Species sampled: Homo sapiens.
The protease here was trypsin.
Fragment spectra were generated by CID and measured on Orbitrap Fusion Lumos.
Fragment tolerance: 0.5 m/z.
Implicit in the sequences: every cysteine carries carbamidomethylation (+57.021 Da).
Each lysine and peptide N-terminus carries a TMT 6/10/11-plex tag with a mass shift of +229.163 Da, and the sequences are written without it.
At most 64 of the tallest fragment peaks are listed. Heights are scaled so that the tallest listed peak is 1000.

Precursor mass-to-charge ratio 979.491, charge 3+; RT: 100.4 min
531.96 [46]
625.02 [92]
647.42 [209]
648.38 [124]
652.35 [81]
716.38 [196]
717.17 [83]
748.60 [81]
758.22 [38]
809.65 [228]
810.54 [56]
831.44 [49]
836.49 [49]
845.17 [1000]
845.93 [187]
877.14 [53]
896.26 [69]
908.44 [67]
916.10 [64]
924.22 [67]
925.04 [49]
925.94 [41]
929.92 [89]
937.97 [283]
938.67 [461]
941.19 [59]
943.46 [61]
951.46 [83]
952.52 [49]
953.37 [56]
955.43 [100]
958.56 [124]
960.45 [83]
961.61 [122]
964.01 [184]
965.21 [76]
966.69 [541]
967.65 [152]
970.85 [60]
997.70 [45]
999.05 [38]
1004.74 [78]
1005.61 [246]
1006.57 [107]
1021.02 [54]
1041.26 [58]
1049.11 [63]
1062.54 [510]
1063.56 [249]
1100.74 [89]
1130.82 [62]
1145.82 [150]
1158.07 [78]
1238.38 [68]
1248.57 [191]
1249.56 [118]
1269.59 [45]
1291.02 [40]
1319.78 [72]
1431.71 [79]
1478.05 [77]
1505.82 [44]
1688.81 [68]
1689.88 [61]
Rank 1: KGGPGSECAEWAWGPCTPSSK
Match confidence: 0.99
Modifications: only the fixed ones
Molecular formula: C120[13C]12H201N30[15N]3O38S2
Theoretical neutral mass: 2935.4565 Da
Explained intensity: 57%
Bond coverage: 8 of 20
Protein's organism: Homo sapiens
Neutral mass: 2935.451 Da
Residues whose order the peaks leave open: K1-E10, P18-K21
Peak labels: 531.96 [y8²⁺], 625.02 [y9²⁺], 647.42 [y4], 716.38 [b10²⁺], 748.60 [y5], 809.65 [b11²⁺], 845.17 [b12²⁺], 908.44 [y6], 937.97 [b13²⁺], 966.69 [b14²⁺], 1005.61 [y7], 1006.57 [y7 isotope], 1062.54 [y8], 1063.56 [y8 isotope], 1145.82 [b17²⁺], 1248.57 [y9], 1249.56 [y9 isotope], 1319.78 [y10], 1431.71 [b10], 1505.82 [y11], 1688.81 [b12], 1689.88 [b12 isotope]